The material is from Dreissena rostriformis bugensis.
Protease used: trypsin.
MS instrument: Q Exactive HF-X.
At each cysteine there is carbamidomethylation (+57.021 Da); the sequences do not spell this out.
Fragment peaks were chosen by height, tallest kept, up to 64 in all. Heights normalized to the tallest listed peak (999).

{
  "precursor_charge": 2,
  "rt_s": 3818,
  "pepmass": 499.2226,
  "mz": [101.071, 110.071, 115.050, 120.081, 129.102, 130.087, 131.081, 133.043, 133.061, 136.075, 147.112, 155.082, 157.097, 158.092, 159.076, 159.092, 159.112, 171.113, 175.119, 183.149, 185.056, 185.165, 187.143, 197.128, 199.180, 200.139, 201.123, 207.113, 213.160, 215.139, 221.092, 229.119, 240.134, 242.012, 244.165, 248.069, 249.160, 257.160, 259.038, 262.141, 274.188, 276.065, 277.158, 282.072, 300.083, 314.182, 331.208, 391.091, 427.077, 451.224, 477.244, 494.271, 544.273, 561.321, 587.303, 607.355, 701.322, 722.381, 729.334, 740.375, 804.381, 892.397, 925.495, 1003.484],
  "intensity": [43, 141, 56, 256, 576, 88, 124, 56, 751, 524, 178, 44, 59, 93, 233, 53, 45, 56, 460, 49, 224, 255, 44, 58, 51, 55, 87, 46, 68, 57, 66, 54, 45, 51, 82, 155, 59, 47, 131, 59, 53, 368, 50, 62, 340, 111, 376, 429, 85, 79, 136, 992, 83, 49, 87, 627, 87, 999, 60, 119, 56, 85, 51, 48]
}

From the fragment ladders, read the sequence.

With a charge of 2+, the precursor at m/z 499.2226 amounts to 996.431 Da as a neutral molecule.

Reading from the C-terminal end, the y series starts at water plus a proton (19.018):
y1 175.119: +156.101 = R
y2 274.188: +99.069 = V
y3 331.208: +57.020 = G
y4 494.271: +163.063 = Y
y5 607.355: +113.084 = L/I
y6 722.381: +115.026 = D
Last y ion to MH+: 275.06 = maybe C(+57.02) + D; order not shown

The b ladder begins at 1.007 (a proton) and is read from the N-terminus:
b2 276.065: +275.058 = maybe C(+57.02) + D; order not shown
b3 391.091: +115.026 = D

The steps fix <gap 275.058>DLYGVR, where a mass stands for residues that they leave open. L = Leu or Ile.

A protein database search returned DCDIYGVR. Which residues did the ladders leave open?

- DC[Carbamidomethyl]: calculated 275.058, observed 275.058
The peptide's calculated mass is 996.433 Da.

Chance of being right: 0.99
Peak labels: {"722.381": "y6", "494.271": "y4", "607.355": "y5", "129.102": "internal GV-CO", "136.075": "imm(Y)", "175.119": "y1", "391.091": "b3", "331.208": "y3", "276.065": "b2", "248.069": "a2", "477.244": "y4-NH3", "314.182": "y3-NH3", "158.092": "y1-NH3", "201.123": "internal DI-CO", "221.092": "internal YG", "157.097": "internal GV", "133.043": "imm(C(cam))", "229.119": "internal DI", "274.188": "y2", "257.160": "y2-NH3"}